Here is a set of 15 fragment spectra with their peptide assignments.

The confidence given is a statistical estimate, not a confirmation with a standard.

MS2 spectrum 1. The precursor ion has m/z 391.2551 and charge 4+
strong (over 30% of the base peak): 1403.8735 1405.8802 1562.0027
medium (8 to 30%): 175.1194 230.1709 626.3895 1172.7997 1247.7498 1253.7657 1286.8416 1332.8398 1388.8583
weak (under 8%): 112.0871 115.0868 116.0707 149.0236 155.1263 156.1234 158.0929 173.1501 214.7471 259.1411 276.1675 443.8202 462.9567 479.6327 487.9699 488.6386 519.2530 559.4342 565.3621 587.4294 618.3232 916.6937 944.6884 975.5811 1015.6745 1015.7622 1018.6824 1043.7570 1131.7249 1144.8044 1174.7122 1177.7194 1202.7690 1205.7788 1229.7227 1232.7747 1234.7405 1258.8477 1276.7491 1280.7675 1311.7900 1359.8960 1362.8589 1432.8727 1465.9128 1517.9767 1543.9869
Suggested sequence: [TMT6plex]-K[TMT6plex]K[TMT6plex]VENTR (0.90)
Molecular formula: C60[13C]12H127N16[15N]3O18 | Explained intensity: 41% | Precursor neutral mass: 1560.991 Da
Annotated peaks: 112.0871 (imm R-NH3), 158.0929 (y1-NH3), 175.1194 (y1), 230.1709 (whole tag), 259.1411 (y2-NH3), 276.1675 (y2), 519.2530 (y4), 559.4342 (a1), 587.4294 (b1), 618.3232 (y5), 916.6937 (a2), 944.6884 (b2), 975.5811 (y6), 1015.7622 (a3), 1043.7570 (b3), 1144.8044 (a4), 1172.7997 (b4), 1258.8477 (a5), 1286.8416 (b5), 1562.0027 (parent)

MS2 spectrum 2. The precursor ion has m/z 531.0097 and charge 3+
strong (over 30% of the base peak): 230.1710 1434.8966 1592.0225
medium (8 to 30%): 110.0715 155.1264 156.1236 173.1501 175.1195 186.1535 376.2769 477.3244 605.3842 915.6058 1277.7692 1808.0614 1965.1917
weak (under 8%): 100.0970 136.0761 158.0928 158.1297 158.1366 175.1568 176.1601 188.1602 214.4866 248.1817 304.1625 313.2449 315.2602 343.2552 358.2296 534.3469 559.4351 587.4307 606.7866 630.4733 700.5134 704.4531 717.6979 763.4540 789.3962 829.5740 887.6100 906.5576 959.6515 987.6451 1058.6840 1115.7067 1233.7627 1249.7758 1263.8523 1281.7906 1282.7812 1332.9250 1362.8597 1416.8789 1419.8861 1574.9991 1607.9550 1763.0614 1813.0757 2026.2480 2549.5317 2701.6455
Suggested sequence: [TMT6plex]-IK[TMT6plex]QSAAGTK[TMT6plex] (0.90)
Molecular formula: C62[13C]12H130N15[15N]3O19 | Explained intensity: 29% | Precursor neutral mass: 1590.007 Da
Annotated peaks: 230.1710 (whole tag), 315.2602 (a1), 343.2552 (b1), 376.2769 (y1), 477.3244 (y2), 534.3469 (y3), 605.3842 (y4), 700.5134 (b2), 763.4540 (y6), 887.6100 (a4), 915.6058 (b4)

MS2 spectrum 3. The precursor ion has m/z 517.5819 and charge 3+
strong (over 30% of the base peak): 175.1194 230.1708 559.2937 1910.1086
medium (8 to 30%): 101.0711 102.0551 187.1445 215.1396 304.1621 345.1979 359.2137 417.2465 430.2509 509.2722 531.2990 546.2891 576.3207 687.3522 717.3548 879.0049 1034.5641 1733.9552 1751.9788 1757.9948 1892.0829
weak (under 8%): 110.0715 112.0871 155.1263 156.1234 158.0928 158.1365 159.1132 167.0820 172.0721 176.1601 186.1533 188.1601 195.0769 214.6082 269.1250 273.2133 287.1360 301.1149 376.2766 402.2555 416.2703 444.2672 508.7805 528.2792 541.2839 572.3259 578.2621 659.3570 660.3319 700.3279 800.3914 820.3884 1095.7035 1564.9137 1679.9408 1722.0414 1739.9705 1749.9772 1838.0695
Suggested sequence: [TMT6plex]-EAEQM[Oxidation]GNELER (0.99)
Molecular formula: C59[13C]4H104N17[15N]O25S | Explained intensity: 45% | Precursor neutral mass: 1549.724 Da
Annotated peaks: 101.0711 (imm Q), 102.0551 (imm E), 112.0871 (imm R-NH3), 158.0928 (y1-NH3), 175.1194 (y1), 230.1708 (whole tag), 287.1360 (y2-NH3), 301.1149 (internal GNE), 304.1621 (y2), 359.2137 (b1), 402.2555 (a2), 417.2465 (y3), 430.2509 (b2), 528.2792 (y4-H2O), 531.2990 (a3), 541.2839 (b3-H2O), 546.2891 (y4), 559.2937 (b3), 659.3570 (a4), 660.3319 (y5), 687.3522 (b4), 700.3279 (y6-NH3), 717.3548 (y6), 800.3914 (y7-CH4SO)

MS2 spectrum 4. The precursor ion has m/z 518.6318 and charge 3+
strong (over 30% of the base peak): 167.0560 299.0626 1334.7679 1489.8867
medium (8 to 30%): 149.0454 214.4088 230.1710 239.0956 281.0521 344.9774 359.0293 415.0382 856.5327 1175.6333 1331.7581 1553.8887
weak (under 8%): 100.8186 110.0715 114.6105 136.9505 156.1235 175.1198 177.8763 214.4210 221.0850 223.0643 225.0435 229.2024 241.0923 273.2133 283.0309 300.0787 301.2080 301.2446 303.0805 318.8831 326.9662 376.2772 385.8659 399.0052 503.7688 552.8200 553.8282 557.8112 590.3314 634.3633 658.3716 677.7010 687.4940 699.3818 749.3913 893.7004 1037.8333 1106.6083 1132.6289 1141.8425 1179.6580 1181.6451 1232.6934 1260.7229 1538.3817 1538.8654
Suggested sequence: [TMT6plex]-AM[Oxidation]K[TMT6plex]DEEK[TMT6plex] (0.90)
Molecular formula: C58[13C]12H119N12[15N]3O21S | Explained intensity: 10% | Precursor neutral mass: 1552.874 Da
Annotated peaks: 230.1710 (whole tag), 273.2133 (a1), 301.2080 (b1), 376.2772 (y1), 553.8282 (y5²⁺), 634.3633 (y3), 749.3913 (y4), 856.5327 (b4-CH4SO), 1553.8887 (parent)

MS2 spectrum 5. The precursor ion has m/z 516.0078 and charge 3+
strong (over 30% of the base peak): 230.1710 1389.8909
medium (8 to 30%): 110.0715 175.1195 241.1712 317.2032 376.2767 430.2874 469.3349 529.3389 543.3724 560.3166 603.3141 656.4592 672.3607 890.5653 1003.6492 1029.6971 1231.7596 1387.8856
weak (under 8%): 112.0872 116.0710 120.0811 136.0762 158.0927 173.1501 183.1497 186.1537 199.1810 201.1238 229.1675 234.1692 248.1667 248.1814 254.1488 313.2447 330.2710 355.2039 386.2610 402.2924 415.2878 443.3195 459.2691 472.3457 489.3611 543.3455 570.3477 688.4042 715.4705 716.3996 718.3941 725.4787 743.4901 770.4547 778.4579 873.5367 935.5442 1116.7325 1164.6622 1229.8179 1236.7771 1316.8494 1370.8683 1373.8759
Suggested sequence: [TMT6plex]-SLLLSASIK[TMT6plex]R (0.99)
Molecular formula: C64[13C]8H130N16[15N]2O18 | Explained intensity: 41% | Precursor neutral mass: 1545.002 Da
Annotated peaks: 112.0872 (imm R-NH3), 158.0927 (y1-NH3), 175.1195 (y1), 230.1710 (whole tag), 317.2032 (b1), 402.2924 (a2), 430.2874 (b2), 543.3724 (b3), 656.4592 (b4), 715.4705 (y4-NH3), 725.4787 (b5-H2O), 743.4901 (b5), 873.5367 (y6-NH3), 890.5653 (y6), 1003.6492 (y7), 1116.7325 (y8), 1229.8179 (y9)

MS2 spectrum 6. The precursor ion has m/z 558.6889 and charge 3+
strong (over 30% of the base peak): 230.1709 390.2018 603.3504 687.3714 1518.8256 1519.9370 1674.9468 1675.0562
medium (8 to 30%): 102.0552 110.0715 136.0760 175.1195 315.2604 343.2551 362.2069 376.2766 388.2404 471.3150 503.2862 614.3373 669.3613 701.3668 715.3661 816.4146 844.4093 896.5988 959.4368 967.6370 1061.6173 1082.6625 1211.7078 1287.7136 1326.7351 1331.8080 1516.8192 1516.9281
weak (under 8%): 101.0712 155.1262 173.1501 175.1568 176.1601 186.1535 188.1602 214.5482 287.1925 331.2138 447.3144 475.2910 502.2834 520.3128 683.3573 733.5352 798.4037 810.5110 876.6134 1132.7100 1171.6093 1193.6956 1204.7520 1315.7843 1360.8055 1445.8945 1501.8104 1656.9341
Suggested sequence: [TMT6plex]-IQAGAEAK[TMT6plex]AK[TMT6plex] (0.90)
Molecular formula: C66[13C]12H135N16[15N]3O20 | Explained intensity: 20% | Precursor neutral mass: 1673.045 Da
Annotated peaks: 101.0712 (imm Q), 102.0552 (imm E), 230.1709 (whole tag), 315.2604 (a1), 343.2551 (b1), 376.2766 (y1), 447.3144 (y2), 471.3150 (b2), 1132.7100 (y7), 1331.8080 (y9)

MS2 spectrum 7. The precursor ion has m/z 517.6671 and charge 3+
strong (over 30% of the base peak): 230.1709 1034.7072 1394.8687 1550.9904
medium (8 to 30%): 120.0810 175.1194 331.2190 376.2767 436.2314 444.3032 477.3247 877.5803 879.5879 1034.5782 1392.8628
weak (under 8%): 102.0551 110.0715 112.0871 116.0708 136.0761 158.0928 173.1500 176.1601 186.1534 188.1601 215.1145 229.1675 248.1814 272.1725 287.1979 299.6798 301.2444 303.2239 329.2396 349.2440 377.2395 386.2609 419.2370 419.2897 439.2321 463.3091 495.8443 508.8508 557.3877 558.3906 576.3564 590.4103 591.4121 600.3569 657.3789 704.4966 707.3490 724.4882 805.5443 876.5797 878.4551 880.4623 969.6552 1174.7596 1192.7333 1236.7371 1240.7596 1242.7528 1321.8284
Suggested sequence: [TMT6plex]-FLQK[TMT6plex]AEK[TMT6plex] (0.85)
Molecular formula: C64[13C]12H126N13[15N]3O17 | Explained intensity: 24% | Precursor neutral mass: 1549.979 Da
Annotated peaks: 102.0551 (imm E), 120.0810 (imm F), 230.1709 (whole tag), 349.2440 (a1), 376.2767 (y1), 377.2395 (b1), 576.3564 (y3), 1174.7596 (y6), 1550.9904 (parent)

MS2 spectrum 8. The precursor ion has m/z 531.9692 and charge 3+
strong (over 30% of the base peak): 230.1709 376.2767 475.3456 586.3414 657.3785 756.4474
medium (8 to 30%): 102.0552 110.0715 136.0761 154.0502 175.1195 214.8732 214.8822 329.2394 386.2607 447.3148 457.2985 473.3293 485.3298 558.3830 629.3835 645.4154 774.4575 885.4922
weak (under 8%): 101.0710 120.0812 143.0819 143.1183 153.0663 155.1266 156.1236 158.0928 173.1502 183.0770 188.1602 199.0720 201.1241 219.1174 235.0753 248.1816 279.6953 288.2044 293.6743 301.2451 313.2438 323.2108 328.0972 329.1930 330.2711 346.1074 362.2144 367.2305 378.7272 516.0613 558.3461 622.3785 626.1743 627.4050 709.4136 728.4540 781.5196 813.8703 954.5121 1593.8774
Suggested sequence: [TMT6plex]-VQEAVESM[Oxidation]VK[TMT6plex] (0.99)
Molecular formula: C63[13C]8H122N14[15N]2O22S | Explained intensity: 68% | Precursor neutral mass: 1592.886 Da
Annotated peaks: 101.0710 (imm Q), 102.0552 (imm E), 230.1709 (whole tag), 235.0753 (internal SM[Oxidation]), 301.2451 (a1), 329.2394 (b1), 376.2767 (y1), 457.2985 (b2), 475.3456 (y2), 558.3461 (a3), 558.3830 (y3-CH4SO), 586.3414 (b3), 622.3785 (y3), 629.3835 (a4), 645.4154 (y4-CH4SO), 657.3785 (b4), 709.4136 (y4), 728.4540 (a5), 756.4474 (b5), 774.4575 (y5-CH4SO), 885.4922 (b6), 954.5121 (b7-H2O)

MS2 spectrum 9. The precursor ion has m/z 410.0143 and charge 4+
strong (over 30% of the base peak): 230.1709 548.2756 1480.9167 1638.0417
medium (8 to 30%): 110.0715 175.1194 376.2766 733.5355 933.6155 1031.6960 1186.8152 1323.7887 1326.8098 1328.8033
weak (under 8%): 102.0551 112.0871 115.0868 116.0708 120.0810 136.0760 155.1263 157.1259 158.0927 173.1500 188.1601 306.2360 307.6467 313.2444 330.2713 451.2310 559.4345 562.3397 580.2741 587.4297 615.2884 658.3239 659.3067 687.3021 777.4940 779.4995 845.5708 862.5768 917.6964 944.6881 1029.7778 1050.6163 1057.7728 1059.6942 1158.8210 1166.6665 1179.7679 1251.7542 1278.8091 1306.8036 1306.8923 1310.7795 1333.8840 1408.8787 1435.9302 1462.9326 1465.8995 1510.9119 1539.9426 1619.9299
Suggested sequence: [TMT6plex]-K[TMT6plex]K[TMT6plex]IEFER (0.99)
Molecular formula: C67[13C]12H132N15[15N]3O18 | Explained intensity: 27% | Precursor neutral mass: 1636.028 Da
Annotated peaks: 102.0551 (imm E), 112.0871 (imm R-NH3), 120.0810 (imm F), 158.0927 (y1-NH3), 175.1194 (y1), 230.1709 (whole tag), 451.2310 (y3), 559.4345 (a1), 580.2741 (y4), 587.4297 (b1), 944.6881 (b2), 1029.7778 (a3), 1050.6163 (y6), 1057.7728 (b3), 1158.8210 (a4), 1186.8152 (b4), 1333.8840 (b5), 1462.9326 (b6)

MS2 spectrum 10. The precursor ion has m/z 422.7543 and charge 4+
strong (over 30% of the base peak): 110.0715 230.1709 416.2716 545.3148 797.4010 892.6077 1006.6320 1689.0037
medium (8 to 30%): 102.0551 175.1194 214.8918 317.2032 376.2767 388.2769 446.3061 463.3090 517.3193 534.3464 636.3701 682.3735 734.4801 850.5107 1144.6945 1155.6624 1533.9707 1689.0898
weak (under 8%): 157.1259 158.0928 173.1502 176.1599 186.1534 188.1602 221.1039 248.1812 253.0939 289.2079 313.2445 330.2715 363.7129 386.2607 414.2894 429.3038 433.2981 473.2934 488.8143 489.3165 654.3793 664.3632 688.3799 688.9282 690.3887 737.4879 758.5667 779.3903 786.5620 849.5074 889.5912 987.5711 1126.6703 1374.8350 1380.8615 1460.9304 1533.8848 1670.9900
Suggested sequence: [TMT6plex]-SVEHDK[TMT6plex]ASK[TMT6plex] (0.99)
Molecular formula: C65[13C]12H129N16[15N]3O22 | Explained intensity: 67% | Precursor neutral mass: 1686.988 Da
Annotated peaks: 102.0551 (imm E), 110.0715 (imm H), 230.1709 (whole tag), 253.0939 (internal HD), 289.2079 (a1), 317.2032 (b1), 376.2767 (y1), 388.2769 (a2), 416.2716 (b2), 429.3038 (internal K[TMT6plex]A), 446.3061 (y4²⁺), 463.3090 (y2), 473.2934 (internal DK[TMT6plex]), 517.3193 (a3), 534.3464 (y3), 545.3148 (b3), 654.3793 (a4), 664.3632 (b4-H2O), 682.3735 (b4), 779.3903 (b5-H2O), 797.4010 (b5), 1006.6320 (y5), 1126.6703 (y6-NH3)

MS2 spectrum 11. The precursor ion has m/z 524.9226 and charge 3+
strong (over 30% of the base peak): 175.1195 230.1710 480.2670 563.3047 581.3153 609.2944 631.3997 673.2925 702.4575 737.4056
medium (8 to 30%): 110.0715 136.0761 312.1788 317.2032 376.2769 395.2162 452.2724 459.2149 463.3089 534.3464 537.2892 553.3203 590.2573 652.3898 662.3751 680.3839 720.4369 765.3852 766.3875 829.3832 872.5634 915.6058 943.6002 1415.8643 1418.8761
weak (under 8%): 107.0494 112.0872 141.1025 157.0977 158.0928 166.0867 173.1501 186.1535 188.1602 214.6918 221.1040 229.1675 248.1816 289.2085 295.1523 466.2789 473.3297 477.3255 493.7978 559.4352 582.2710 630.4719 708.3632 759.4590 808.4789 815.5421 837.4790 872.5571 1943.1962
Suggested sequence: [TMT6plex]-SYTVGVM[Oxidation]MM[Oxidation]HR (0.90) or [TMT6plex]-SYTVGVM[Oxidation]M[Oxidation]MHR (0.05)
The fragments leave the site open.
Molecular formula: C63[13C]4H110N17[15N]O19S3 | Explained intensity: 59% | Precursor neutral mass: 1571.746 Da
Annotated peaks (best match): 110.0715 (imm H), 112.0872 (imm R-NH3), 136.0761 (imm Y), 157.0977 (internal VG), 158.0928 (y1-NH3), 175.1195 (y1), 230.1710 (whole tag), 289.2085 (a1), 295.1523 (y2-NH3), 312.1788 (y2), 317.2032 (b1), 395.2162 (y3-CH4SO), 452.2724 (a2), 459.2149 (y3), 480.2670 (b2), 553.3203 (a3), 563.3047 (b3-H2O), 581.3153 (b3), 590.2573 (y4), 652.3898 (a4), 662.3751 (b4-H2O), 673.2925 (y5-CH4SO), 680.3839 (b4), 737.4056 (b5), 829.3832 (y7-CH4SO)

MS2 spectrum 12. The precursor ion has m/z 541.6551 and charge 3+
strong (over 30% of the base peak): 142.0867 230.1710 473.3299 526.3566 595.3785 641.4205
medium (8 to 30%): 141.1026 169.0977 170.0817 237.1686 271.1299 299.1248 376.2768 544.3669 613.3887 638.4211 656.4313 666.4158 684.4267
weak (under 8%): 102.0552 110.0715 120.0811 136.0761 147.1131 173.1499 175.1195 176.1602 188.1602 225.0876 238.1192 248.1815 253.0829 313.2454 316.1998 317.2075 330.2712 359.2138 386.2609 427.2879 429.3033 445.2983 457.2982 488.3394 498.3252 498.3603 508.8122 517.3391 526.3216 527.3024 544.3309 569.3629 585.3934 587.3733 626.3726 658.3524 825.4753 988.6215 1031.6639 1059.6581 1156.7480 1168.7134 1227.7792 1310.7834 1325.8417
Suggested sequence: [Acetyl]-PEPTK[TMT6plex]SAPAPK[TMT6plex] (0.99)
Molecular formula: C68[13C]8H125N15[15N]2O21 | Explained intensity: 43% | Precursor neutral mass: 1621.943 Da
Annotated peaks: 102.0552 (imm E), 230.1710 (whole tag), 237.1686 (y2²⁺), 376.2768 (y1), 473.3299 (y2), 526.3566 (y3-H2O), 544.3669 (y3), 613.3887 (internal K[TMT6plex]SAP), 641.4205 (y4), 1156.7480 (y7)

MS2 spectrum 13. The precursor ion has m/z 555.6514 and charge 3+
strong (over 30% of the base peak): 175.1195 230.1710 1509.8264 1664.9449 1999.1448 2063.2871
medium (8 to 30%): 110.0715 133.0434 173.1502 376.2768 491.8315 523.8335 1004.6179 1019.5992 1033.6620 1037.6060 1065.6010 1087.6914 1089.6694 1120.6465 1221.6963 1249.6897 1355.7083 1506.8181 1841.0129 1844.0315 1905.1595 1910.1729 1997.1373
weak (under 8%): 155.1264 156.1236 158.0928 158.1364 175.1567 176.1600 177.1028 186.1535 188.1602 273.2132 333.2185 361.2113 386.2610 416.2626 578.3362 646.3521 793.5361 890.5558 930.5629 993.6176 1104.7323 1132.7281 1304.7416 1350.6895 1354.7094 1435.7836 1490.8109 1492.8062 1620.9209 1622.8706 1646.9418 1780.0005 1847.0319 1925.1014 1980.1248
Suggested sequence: [TMT6plex]-MTAK[TMT6plex]ETELQR (0.90)
Molecular formula: C65[13C]8H127N17[15N]2O22S | Explained intensity: 34% | Precursor neutral mass: 1663.932 Da
Annotated peaks: 158.0928 (y1-NH3), 175.1195 (y1), 230.1710 (whole tag), 333.2185 (a1), 361.2113 (b1), 416.2626 (y3), 646.3521 (y5), 890.5558 (b4), 1019.5992 (b5), 1120.6465 (b6), 1221.6963 (a7), 1249.6897 (b7), 1304.7416 (y9), 1664.9449 (parent)

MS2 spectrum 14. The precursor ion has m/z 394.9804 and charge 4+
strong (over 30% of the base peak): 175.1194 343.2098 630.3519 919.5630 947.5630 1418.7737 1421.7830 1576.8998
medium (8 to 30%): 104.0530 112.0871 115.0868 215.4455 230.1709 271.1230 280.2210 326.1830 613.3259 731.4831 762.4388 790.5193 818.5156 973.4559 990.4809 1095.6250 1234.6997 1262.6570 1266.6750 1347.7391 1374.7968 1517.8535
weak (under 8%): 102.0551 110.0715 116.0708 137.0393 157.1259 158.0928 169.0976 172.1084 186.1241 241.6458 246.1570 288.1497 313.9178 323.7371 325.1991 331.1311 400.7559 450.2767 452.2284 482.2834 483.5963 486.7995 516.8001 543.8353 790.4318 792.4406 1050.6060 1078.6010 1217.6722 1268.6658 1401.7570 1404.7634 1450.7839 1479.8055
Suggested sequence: [TMT6plex]-K[TMT6plex]SGSEMRPAR (0.99)
Molecular formula: C60[13C]8H119N19[15N]2O19S | Explained intensity: 65% | Precursor neutral mass: 1575.892 Da
Annotated peaks: 102.0551 (imm E), 104.0530 (imm M), 112.0871 (imm R-NH3), 158.0928 (y1-NH3), 169.0976 (internal PA), 172.1084 (y3²⁺), 175.1194 (y1), 230.1709 (whole tag), 241.6458 (y4-NH3²⁺), 246.1570 (y2), 288.1497 (internal MR), 325.1991 (y3-H2O), 326.1830 (y3-NH3), 343.2098 (y3), 400.7559 (b4-H2O²⁺), 452.2284 (y8²⁺), 482.2834 (y4-NH3), 613.3259 (y5-NH3), 630.3519 (y5), 731.4831 (b3), 790.5193 (a4), 818.5156 (b4), 919.5630 (a5), 947.5630 (b5), 973.4559 (y9-NH3), 990.4809 (y9), 1050.6060 (a6), 1078.6010 (b6), 1217.6722 (b7-NH3), 1234.6997 (b7), 1576.8998 (parent)

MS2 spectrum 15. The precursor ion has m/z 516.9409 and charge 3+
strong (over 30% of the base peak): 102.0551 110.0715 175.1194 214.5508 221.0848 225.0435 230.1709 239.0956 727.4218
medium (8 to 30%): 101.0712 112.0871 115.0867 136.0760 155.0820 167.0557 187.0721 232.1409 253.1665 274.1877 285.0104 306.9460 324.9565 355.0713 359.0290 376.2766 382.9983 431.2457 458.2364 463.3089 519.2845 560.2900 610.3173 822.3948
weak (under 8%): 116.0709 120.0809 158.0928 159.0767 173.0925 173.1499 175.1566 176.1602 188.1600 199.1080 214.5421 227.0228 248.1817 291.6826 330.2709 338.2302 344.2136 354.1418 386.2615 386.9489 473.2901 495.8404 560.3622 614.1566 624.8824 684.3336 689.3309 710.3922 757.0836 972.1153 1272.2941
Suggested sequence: [TMT6plex]-HGGEPDLRPEGR (0.90)
Molecular formula: C62[13C]4H106N21[15N]O21 | Explained intensity: 35% | Precursor neutral mass: 1547.801 Da
Annotated peaks: 102.0551 (imm E), 110.0715 (imm H), 112.0871 (imm R-NH3), 158.0928 (y1-NH3), 175.1194 (y1), 230.1709 (whole tag), 232.1409 (y2), 458.2364 (y4), 610.3173 (b4), 710.3922 (y6-NH3), 727.4218 (y6), 822.3948 (b6)

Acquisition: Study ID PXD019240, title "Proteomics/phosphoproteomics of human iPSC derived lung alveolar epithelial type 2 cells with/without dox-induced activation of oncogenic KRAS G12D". This one is from Homo sapiens. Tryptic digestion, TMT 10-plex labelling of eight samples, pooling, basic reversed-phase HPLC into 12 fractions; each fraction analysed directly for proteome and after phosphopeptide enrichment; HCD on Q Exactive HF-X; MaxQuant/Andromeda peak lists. Peptides were produced with trypsin as the protease. MS used: Q Exactive HF-X. Charge deconvolution was applied to those fragments whose charge was readable.